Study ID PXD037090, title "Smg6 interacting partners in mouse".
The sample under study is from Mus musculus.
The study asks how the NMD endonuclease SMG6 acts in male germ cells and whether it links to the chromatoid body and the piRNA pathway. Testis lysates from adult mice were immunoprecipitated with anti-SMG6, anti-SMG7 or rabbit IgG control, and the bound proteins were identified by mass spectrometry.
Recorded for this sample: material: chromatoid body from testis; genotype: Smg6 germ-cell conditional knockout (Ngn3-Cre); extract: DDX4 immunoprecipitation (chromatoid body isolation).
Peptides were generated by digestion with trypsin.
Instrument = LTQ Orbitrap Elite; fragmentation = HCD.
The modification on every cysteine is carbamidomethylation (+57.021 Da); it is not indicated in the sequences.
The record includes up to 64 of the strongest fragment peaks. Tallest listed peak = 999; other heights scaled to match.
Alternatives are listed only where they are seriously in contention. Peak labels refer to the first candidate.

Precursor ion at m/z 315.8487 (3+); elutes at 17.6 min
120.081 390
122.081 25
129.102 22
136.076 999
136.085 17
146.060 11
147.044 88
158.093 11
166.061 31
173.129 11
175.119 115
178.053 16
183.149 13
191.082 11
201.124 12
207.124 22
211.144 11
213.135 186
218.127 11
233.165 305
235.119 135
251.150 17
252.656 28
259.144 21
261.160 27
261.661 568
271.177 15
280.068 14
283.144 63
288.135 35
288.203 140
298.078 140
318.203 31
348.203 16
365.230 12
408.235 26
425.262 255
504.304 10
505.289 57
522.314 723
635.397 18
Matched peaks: 120.081 is F immonium; 136.076 is Y immonium; 158.093 is y1-NH3; 175.119 is y1; 183.149 is internal LP-CO; 207.124 is internal PH-CO; 211.144 is internal LP; 213.135 is y3 2+; 233.165 is internal FL-CO; 235.119 is internal PH; 251.150 is internal HL; 261.160 is internal FL; 261.661 is y4 2+; 271.177 is y2-NH3; 283.144 is a2; 288.203 is y2; 318.203 is y5 2+; 348.203 is internal LPH; 408.235 is y3-NH3; 425.262 is y3; 504.304 is y4-H2O; 505.289 is y4-NH3; 522.314 is y4; 635.397 is y5
Possible sequences:
1) YFLPHLR, 0.99
Formula: C47H68N12O9 | Bond coverage: 5 of 6 | From protein: Alpha-1,3-mannosyl-glycoprotein 4-beta-N-acetylglucosaminyltransferase-like protein MGAT4D (Mgat4d, Q9D4R2) | Protein positions: 107-113 | Precursor neutral mass: 944.524 Da | Residues whose order the peaks leave open: Y1-F2